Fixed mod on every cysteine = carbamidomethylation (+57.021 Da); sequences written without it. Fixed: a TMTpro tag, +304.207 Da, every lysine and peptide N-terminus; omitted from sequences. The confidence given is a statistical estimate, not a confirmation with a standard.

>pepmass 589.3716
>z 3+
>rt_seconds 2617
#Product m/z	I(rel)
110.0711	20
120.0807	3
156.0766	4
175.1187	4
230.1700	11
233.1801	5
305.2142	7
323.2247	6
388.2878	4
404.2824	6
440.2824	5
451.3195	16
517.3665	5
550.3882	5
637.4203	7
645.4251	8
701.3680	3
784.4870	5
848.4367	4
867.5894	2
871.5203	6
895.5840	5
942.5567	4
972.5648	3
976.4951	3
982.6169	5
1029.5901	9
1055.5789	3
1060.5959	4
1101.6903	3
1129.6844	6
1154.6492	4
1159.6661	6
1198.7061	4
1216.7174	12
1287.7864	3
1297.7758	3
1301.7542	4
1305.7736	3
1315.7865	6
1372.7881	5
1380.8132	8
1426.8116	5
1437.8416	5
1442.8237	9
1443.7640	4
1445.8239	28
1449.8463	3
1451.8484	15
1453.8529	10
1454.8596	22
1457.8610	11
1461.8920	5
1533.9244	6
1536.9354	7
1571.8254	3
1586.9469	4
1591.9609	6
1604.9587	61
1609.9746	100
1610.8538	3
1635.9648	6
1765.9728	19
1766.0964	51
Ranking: {"KSASFSVK": "very high"}
Theoretical neutral mass: 1765.0920 Da | Precursor error: +0.6 ppm | Cleavages seen: 7 of 7 | Measured neutral mass: 1765.093 Da | Order taken from the database: none
Ion assignments: Imm-F at 120.0807 | tag ion at 305.2142 | y1 at 451.3195 | y2 at 550.3882 | y3 at 637.4203 | y4 at 784.4870 | a3 at 867.5894 | y5 at 871.5203 | b3 at 895.5840 | y6 at 942.5567 | b4 at 982.6169 | y7 at 1029.5901 | a5 at 1101.6903 | b5 at 1129.6844 | b6-H2O at 1198.7061 | b6 at 1216.7174 | a7 at 1287.7864 | b7-H2O at 1297.7758 | b7 at 1315.7865 | precursor at 1766.0964

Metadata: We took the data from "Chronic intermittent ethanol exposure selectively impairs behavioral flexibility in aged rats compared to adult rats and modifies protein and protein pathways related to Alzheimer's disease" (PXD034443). The sample material stems from Rattus norvegicus. Sample details: material: hippocampus; time: young adult (8 weeks old at start); tmt mix: ethanol gavage and water gavage rats; fraction: 21. Proteins were cut into peptides with trypsin. Which instrument? Q Exactive HF.